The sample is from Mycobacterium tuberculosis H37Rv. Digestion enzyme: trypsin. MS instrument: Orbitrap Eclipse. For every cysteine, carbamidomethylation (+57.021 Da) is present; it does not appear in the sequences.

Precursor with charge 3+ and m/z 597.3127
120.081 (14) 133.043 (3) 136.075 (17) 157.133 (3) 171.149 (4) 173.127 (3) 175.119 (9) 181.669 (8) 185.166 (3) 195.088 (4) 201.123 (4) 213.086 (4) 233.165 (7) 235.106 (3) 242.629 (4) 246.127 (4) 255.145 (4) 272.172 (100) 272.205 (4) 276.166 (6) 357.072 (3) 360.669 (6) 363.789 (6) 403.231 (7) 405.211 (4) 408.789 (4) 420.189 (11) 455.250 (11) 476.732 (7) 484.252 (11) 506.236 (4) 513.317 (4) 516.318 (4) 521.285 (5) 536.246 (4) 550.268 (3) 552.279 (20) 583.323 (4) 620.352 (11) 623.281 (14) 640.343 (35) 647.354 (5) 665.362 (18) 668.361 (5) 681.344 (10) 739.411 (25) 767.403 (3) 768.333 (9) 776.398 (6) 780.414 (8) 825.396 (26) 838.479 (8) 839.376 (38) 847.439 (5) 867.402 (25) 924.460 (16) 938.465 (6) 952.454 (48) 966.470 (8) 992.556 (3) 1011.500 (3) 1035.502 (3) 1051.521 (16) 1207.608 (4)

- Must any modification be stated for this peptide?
  No modification to report.

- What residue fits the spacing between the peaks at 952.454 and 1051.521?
  Subtraction gives 99.067, which matches the residue mass of valine (V) (99.068).

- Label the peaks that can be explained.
  y1	175.119
y2	272.172
y4	484.252
y4++	242.629
y5	583.323
y6	640.343
y7	739.411
y8	838.479
b2	195.088
b5	506.236
b7	768.333
b8	839.376
b8++	420.189
b9	952.454
b9++	476.732
b10	1051.521
b12	1207.608
y2-NH3	255.145
PD internal	213.086
immonium F	120.081

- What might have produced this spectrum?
  GHPDVFDALVVGVPDPR 99%
Another precursor seems to contribute: TRYDSPFVCIFETR [z=3] - y2 276.166, y3 405.211, b4 536.246, y4 552.279, b5 623.281, y5 665.362, y6 825.396, b7 867.402, y7 924.460, b8 966.470